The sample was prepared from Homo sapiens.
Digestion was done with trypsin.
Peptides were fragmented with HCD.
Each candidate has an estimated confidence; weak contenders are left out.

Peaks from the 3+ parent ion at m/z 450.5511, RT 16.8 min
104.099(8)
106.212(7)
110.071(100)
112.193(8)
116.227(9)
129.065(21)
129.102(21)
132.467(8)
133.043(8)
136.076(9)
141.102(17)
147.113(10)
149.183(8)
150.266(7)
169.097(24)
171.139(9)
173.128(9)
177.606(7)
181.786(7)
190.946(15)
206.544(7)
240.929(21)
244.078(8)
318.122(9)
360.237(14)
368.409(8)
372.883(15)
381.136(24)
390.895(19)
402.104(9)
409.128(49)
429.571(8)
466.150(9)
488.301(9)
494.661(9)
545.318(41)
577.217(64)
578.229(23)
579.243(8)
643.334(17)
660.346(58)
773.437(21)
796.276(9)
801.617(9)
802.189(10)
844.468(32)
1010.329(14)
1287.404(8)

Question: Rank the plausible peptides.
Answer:
#1 (-17.03)-QC(+57.02)HPALDGQRGK	0.99

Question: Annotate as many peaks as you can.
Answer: 110.07 (H immonium), 129.10 (y1-H2O), 133.04 (C(cam) immonium), 141.10 (PA-CO internal), 147.11 (y1), 169.10 (PA internal), 244.08 (a2), 360.24 (y3), 381.14 (a3), 409.13 (b3), 488.30 (y4), 545.32 (y5), 577.22 (b5), 660.35 (y6), 773.44 (y7), 844.47 (y8)